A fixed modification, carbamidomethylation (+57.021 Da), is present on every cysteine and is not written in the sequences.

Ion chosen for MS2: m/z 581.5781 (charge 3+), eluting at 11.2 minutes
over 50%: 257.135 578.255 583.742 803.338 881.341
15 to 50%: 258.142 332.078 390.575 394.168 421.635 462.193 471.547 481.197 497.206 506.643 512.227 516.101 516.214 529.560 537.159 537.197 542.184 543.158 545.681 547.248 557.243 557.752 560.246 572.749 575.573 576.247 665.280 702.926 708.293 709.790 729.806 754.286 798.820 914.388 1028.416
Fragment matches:
m/z 394.168: y3 +CSK
m/z 481.197: y4 +S
m/z 578.255: y5 +P
m/z 557.243: y9 2+
m/z 665.280: y11 2+ +TD
m/z 729.806: y12 2+ +E
m/z 803.338: y13 2+ +F
m/z 798.820: b13 2+
m/z 560.246: y5-H2O
m/z 497.206: b4-H2O
m/z 257.135: a2
m/z 575.573: parent-H2O 3+
Interpretation: HFETDTYRDPSCSK
Conf.: 0.99
Calculated monoisotopic mass: 1741.7366 Da | Share of listed intensity explained: 38% | Stretches of unproven order: T4-D5, T6-D9, C12-S13

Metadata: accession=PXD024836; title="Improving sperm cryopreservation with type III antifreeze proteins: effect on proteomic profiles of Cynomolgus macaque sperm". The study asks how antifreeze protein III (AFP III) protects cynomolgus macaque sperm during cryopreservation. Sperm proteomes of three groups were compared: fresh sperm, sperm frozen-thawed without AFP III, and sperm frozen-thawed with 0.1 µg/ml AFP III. Recorded for this sample: organism: Macaca fascicularis; material: sperm. The digesting enzyme was trypsin. Spectra from timsTOF Pro.